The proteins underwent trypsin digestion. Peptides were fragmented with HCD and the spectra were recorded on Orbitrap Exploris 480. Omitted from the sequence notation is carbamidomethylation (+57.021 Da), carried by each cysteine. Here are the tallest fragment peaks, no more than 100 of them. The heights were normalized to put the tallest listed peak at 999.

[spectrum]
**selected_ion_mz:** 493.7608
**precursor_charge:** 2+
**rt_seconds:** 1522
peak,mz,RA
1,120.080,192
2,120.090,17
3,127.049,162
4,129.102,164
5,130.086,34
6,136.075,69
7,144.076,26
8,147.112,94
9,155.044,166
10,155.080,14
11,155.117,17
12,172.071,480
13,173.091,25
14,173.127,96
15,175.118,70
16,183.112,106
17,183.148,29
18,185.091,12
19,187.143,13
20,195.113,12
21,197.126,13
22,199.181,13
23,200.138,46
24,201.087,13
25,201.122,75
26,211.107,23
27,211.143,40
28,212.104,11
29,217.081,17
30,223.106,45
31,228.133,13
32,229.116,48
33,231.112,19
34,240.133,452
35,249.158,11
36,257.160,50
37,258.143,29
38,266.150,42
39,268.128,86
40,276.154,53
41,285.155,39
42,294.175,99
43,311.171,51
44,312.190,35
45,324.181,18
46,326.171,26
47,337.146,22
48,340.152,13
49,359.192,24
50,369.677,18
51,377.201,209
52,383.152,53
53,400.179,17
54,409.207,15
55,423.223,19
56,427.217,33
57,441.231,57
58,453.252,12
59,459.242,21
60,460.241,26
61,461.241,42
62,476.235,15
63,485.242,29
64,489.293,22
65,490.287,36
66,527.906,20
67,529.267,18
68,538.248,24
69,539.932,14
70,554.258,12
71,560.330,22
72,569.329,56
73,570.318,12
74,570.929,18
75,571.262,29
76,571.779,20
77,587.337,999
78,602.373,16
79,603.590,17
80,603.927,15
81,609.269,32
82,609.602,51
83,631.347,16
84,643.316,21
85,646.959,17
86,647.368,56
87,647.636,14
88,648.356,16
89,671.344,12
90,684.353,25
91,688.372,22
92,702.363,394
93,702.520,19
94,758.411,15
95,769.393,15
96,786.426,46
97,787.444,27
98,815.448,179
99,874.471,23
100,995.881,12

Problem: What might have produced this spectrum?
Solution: GNIDPLTEK (99%)

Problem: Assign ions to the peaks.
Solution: y5 (587.337); b2 (172.071); y6 (702.363); y3 (377.201); y7 (815.448); b2-17 (155.044); y1-18 (129.102); y5(2+) (294.175); y1 (147.112); b3-17 (268.128); internal-ID-28 (201.122); internal-PLTE (441.231); y5-18 (569.329); y2 (276.154); b4-17 (383.152); a3 (257.160); internal-ID (229.116); internal-NI-28 (200.138); internal-PL (211.143); b3 (285.155); y4 (490.287); internal-PLT (312.190); y1-17 (130.086); internal-DPLT (427.217); internal-PL-28 (183.148); y2-18 (258.143); p-17(2+) (485.242); internal-IDP (326.171); a2 (144.076); y6-18 (684.353); y3-18 (359.192); b4 (400.179); internal-NI (228.133)

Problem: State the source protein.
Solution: RNA-directed RNA polymerase (rrf-1, G5ECM1), residues 1412 to 1420.

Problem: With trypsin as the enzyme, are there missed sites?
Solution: Missed sites: 0.

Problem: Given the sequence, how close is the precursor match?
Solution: theoretical_mz=493.7613; error=-1.0 ppm.

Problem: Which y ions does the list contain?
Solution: y1, y2, y3, y4, y5, y6 and y7.